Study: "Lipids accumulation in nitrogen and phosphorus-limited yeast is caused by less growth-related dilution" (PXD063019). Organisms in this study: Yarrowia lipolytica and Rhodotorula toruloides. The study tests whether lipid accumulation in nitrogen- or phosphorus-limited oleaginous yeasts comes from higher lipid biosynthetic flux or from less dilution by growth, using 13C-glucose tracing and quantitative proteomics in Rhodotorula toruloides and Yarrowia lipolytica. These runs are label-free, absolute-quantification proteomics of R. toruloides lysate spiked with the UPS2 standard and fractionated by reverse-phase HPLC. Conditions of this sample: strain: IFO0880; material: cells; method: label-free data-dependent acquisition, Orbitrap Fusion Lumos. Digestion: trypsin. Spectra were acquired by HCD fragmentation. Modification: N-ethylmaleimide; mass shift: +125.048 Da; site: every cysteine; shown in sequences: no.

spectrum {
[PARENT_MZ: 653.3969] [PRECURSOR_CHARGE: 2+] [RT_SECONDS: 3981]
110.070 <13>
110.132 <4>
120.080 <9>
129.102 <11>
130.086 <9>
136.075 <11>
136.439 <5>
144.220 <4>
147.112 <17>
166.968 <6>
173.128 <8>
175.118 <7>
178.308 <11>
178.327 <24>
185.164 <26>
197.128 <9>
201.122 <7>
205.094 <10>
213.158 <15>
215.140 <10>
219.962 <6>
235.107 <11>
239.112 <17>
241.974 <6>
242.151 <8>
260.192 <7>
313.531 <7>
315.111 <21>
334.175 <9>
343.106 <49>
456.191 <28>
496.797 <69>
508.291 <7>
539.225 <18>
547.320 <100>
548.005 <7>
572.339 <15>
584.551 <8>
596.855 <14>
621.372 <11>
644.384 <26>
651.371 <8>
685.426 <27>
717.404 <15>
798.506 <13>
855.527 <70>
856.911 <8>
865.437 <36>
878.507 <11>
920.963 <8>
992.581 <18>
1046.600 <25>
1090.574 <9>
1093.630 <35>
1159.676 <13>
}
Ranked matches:
  LVTHGILSGPALK (very strong, 99%)
Mods: none
Elemental formula: C60H104N16O16
Calculated mass: 1304.7816 Da
Precursor mass error: -1.8 ppm
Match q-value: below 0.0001
Termini: one end was not made by the enzyme
Order taken from the database: S8-G9, P10-A11
Peak annotations: 547.32: y11++ | 855.53: y9 | 496.80: y10++ | 1093.63: y11 | 685.43: y7 | 644.38: parent-H2O++ | 185.16: a2 | 1046.60: b11 | 992.58: y10 | 147.11: y1 | 239.11: int. TH | 213.16: b2 | 572.34: y6 | 596.86: y12++ | 110.07: imm. H | 1159.68: b12 | 798.51: y8 | 621.37: b6 | 129.10: y1-H2O | 878.51: b9 | 130.09: y1-NH3 | 173.13: int. VT-CO | 201.12: int. VT | 508.29: b5 | 260.19: y2